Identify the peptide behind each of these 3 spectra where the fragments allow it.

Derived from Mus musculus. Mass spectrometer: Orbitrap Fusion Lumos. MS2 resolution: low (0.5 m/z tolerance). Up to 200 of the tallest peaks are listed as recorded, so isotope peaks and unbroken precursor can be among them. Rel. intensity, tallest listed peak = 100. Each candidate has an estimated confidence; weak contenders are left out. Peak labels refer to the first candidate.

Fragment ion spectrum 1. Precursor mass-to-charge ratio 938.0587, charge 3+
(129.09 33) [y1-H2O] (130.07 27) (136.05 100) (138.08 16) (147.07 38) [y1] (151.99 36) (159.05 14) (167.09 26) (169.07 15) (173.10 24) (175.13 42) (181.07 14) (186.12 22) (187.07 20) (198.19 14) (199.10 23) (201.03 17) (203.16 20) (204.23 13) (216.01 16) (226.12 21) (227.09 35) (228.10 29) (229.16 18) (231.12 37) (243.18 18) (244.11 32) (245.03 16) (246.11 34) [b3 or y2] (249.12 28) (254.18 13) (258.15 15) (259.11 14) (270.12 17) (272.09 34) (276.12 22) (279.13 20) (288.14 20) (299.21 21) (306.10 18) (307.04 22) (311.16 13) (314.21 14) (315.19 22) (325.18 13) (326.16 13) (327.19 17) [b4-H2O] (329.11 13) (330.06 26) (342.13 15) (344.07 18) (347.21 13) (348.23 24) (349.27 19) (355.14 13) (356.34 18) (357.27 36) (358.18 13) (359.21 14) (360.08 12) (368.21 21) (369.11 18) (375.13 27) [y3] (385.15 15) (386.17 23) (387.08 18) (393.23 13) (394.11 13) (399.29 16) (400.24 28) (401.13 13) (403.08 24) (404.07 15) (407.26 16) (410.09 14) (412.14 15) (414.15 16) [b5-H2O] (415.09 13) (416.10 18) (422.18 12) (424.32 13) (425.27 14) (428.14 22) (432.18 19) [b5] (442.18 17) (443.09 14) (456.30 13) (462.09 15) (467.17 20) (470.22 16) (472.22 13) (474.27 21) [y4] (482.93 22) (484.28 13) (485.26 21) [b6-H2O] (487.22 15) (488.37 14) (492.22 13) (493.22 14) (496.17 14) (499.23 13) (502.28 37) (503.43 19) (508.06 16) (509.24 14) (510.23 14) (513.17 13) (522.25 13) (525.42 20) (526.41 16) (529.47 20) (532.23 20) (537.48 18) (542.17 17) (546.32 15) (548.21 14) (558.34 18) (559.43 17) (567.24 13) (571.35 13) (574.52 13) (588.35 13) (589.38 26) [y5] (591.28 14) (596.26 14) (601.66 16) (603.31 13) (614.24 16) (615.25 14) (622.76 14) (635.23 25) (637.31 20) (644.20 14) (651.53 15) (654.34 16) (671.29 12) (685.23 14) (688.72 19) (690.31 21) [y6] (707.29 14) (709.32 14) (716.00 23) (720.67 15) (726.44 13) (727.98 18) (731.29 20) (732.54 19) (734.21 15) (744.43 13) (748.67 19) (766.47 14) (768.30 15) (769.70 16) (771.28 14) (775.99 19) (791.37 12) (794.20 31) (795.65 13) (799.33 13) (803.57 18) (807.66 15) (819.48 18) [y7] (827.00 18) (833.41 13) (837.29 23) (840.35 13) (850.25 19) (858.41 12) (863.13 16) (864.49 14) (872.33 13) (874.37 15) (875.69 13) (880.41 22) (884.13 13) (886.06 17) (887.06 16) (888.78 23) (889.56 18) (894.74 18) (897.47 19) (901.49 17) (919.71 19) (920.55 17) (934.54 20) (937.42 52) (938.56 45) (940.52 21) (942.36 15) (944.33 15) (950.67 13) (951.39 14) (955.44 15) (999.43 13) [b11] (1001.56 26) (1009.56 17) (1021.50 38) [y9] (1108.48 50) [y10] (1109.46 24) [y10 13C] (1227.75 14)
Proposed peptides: {"SGTVSAGQGS(+79.97)SSSEDSSISSDETDVEVK": 0.20, "SGTVSAGQGSSSSEDS(+79.97)SISSDETDVEVK": 0.15, "SGTVSAGQGSSSSEDSS(+79.97)ISSDETDVEVK": 0.15, "SGTVSAGQGSS(+79.97)SSEDSSISSDETDVEVK": 0.10}
Localization is not certain.

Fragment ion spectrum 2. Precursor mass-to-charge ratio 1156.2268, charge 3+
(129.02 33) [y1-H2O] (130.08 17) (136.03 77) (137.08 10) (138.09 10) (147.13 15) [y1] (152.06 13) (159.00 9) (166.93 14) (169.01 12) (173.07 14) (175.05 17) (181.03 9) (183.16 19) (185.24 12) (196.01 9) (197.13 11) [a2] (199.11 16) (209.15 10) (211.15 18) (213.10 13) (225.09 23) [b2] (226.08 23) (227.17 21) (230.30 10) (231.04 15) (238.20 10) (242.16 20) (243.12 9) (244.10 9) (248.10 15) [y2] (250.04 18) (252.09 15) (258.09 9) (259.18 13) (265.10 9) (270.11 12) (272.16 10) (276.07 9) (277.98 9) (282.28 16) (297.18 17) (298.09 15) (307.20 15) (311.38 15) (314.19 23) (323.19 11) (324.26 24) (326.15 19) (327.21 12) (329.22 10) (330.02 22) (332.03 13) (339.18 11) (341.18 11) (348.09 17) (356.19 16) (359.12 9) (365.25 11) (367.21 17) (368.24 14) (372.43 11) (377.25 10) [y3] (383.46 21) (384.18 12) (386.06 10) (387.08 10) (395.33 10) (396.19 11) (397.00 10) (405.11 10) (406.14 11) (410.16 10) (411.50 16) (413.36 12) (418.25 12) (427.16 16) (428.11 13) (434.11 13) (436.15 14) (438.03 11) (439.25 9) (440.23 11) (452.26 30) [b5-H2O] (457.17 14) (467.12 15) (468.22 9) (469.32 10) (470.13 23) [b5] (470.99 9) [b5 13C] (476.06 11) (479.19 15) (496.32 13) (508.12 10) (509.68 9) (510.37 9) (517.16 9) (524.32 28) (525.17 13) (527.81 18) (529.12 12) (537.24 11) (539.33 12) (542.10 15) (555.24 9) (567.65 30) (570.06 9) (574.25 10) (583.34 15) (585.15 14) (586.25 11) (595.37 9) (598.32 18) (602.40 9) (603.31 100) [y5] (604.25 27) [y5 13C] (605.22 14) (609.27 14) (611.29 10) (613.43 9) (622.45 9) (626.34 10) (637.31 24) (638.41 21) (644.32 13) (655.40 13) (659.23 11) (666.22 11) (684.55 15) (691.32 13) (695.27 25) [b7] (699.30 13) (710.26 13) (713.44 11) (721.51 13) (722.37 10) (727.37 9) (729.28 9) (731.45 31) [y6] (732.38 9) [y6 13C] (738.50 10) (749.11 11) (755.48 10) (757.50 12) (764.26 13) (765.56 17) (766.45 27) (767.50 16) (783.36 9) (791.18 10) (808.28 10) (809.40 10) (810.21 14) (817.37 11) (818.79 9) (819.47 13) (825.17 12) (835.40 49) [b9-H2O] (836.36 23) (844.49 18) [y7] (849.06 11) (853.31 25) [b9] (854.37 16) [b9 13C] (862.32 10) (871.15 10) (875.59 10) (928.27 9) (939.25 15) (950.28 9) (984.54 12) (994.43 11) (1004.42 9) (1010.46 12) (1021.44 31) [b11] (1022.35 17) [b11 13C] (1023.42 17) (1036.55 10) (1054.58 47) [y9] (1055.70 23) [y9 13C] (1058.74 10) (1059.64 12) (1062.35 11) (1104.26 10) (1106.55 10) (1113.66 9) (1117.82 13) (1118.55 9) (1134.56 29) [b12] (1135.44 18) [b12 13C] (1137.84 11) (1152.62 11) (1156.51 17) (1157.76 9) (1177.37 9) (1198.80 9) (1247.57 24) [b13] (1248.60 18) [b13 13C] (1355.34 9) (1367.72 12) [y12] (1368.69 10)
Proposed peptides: {"HSGTSPQASPALLTEEGS(+79.97)PTAPTDPILKPEETK": 0.55, "HSGTSPQASPALLTEEGSPT(+79.97)APTDPILKPEETK": 0.20, "HSGTSPQASPALLTEEGSPTAPT(+79.97)DPILKPEETK": 0.10, "HSGTSPQASPALLT(+79.97)EEGSPTAPTDPILKPEETK": 0.10}
Localization is not certain.

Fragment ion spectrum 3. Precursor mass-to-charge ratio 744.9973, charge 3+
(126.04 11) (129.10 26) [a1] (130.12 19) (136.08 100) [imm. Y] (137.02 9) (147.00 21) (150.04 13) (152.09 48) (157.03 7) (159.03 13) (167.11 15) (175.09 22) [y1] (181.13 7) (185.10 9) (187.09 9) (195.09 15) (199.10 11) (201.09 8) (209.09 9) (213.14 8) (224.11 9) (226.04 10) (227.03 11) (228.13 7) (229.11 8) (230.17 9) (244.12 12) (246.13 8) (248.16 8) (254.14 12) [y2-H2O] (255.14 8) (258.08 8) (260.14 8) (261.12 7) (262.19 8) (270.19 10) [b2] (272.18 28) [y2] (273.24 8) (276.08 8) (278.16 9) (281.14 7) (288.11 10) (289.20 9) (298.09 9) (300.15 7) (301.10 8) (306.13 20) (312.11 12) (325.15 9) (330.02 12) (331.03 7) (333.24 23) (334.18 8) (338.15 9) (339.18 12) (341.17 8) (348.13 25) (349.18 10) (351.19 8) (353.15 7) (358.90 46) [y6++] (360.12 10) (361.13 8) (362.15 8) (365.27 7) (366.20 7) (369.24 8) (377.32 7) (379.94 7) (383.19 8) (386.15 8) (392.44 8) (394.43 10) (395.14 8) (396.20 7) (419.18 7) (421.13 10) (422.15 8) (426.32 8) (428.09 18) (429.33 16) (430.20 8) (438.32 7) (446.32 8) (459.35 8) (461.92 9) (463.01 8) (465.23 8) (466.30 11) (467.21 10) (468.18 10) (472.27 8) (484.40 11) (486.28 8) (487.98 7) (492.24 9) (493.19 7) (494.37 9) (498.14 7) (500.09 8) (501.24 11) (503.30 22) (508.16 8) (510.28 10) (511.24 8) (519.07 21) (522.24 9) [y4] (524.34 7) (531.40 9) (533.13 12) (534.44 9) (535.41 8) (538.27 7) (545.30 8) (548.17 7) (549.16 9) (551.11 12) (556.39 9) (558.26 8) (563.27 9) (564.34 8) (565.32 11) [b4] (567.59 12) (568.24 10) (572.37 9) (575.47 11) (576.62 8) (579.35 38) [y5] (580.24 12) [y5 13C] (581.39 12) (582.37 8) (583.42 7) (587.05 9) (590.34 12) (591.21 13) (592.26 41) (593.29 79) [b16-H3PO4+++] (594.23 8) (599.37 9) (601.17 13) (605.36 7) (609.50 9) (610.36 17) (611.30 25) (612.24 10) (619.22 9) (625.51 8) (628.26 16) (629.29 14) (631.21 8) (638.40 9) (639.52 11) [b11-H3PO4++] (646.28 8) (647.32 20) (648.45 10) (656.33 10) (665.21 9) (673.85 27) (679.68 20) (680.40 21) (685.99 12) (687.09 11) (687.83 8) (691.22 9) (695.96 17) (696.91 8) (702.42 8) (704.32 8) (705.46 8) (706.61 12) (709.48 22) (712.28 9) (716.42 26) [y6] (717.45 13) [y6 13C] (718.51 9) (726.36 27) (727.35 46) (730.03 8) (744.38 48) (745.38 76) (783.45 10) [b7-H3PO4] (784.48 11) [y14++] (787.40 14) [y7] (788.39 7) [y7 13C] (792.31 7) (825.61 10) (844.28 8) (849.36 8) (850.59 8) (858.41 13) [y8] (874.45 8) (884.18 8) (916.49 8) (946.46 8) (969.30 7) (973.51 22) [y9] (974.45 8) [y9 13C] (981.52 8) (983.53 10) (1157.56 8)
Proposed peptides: {"RIS(+79.97)QTSQVS(+79.97)IDAAHGYSPR": 0.55, "RISQT(+79.97)SQVS(+79.97)IDAAHGYSPR": 0.15, "RIS(+79.97)QTS(+79.97)QVSIDAAHGYSPR": 0.15, "RISQTS(+79.97)QVS(+79.97)IDAAHGYSPR": 0.05}
Localization is not certain.